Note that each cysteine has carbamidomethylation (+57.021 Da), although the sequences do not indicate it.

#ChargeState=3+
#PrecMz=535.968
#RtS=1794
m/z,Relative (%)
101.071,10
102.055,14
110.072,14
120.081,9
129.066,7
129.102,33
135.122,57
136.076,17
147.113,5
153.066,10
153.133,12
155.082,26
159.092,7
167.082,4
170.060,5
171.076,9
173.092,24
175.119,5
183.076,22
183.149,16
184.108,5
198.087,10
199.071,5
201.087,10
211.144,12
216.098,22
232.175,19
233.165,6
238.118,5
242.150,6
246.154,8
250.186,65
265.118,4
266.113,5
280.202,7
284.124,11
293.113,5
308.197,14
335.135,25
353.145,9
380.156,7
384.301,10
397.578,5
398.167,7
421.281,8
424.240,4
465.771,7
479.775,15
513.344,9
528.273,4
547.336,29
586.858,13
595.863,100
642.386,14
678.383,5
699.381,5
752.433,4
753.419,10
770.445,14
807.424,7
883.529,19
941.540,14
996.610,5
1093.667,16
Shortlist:
* EATNPPIIQEEK(+6)PK(+6) (confidence 99%)
Calculated monoisotopic mass: 1604.8812 Da
Matched intensity: 66%
Bonds covered: 11 of 13
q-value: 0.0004
Protein match: Protein disulfide-isomerase A3 (Pdia3, P27773)
Organism: Mus musculus
Measured neutral mass: 1604.882 Da
Order not fixed by the main ion series: E1-A2, T3-N4
Ion assignments: 101.071 -> imm. Q | 102.055 -> a1 | 135.122 -> y1-18 | 153.133 -> y1 | 173.092 -> a2 | 183.076 -> b2-18 | 183.149 -> internal PI-28 | 198.087 -> internal TN-18 | 201.087 -> b2 | 211.144 -> internal PI | 216.098 -> internal TN | 232.175 -> y2-18 | 242.150 -> internal IQ | 250.186 -> y2 | 284.124 -> b3-18 | 308.197 -> internal PPI | 384.301 -> y3 | 398.167 -> b4-18 | 421.281 -> internal PPII | 513.344 -> y4 | 547.336 -> y9^2 | 586.858 -> y10-18^2 | 595.863 -> y10^2 | 642.386 -> y5 | 678.383 -> internal PPIIQE | 752.433 -> y6-18 | 753.419 -> y6-17 | 770.445 -> y6 | 883.529 -> y7 | 996.610 -> y8 | 1093.667 -> y9

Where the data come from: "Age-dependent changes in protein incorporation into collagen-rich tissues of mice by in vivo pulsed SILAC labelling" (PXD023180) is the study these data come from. Sampled organism(s): Mus musculus. Sample details: treatment: pulsed SILAC heavy lysine diet. The proteins were cleaved with trypsin. Method used for fragmentation: HCD.